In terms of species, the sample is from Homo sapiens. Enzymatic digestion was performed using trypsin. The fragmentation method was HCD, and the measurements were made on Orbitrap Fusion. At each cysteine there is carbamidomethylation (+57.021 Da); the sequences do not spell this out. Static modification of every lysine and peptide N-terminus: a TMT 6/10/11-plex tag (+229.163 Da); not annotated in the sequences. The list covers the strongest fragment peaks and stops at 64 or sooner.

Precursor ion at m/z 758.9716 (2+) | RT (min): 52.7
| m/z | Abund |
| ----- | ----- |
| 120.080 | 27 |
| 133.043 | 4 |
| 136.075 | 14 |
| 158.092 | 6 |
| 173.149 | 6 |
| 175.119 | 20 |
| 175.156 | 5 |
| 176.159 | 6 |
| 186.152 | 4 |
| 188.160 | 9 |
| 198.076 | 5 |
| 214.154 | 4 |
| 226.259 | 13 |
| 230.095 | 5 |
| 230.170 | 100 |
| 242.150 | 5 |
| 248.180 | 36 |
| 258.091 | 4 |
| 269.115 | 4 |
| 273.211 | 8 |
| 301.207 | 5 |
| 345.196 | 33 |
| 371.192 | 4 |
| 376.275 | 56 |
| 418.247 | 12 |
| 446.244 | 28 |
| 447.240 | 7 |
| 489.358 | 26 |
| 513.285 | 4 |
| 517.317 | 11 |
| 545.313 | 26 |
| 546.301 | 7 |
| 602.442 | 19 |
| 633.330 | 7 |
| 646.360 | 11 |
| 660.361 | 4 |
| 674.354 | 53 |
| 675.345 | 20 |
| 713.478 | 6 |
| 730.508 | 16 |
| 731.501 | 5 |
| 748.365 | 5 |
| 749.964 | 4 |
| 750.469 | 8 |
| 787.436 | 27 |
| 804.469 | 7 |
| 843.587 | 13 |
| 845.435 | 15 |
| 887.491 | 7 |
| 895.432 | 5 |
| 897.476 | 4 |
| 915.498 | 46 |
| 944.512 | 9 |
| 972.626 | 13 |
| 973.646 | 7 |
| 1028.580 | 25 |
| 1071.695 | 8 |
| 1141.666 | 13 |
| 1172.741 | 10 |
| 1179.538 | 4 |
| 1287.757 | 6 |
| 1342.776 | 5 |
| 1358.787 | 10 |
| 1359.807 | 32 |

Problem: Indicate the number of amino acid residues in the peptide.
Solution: Peptide length = 9 residues.

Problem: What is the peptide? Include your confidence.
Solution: DTVELQLLK
Posterior probability: 99%

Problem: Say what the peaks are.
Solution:
| m/z | ion |
|---|---|
| 214.154 | internal LQ-CO |
| 230.170 | whole tag |
| 242.150 | internal LQ |
| 345.196 | b1 |
| 371.192 | internal ELQ |
| 376.275 | y1 |
| 418.247 | a2 |
| 446.244 | b2 |
| 489.358 | y2 |
| 517.317 | a3 |
| 545.313 | b3 |
| 602.442 | y3 |
| 646.360 | a4 |
| 674.354 | b4 |
| 713.478 | y4-NH3 |
| 730.508 | y4 |
| 749.964 | precursor-H2O^2 |
| 750.469 | precursor-H2O^2+i |
| 787.436 | b5 |
| 843.587 | y5 |
| 915.498 | b6 |
| 972.626 | y6 |
| 1028.580 | b7 |
| 1071.695 | y7 |
| 1141.666 | b8 |
| 1172.741 | y8 |

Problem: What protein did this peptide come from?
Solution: Pseudouridylate synthase TRUB2, mitochondrial (TRUB2, O95900), residues 28 to 36.

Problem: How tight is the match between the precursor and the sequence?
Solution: Compared with the calculated m/z (758.9712), the error amounts to +0.6 ppm.

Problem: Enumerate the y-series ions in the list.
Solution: y1, y2, y3, y4, y5, y6, y7 and y8.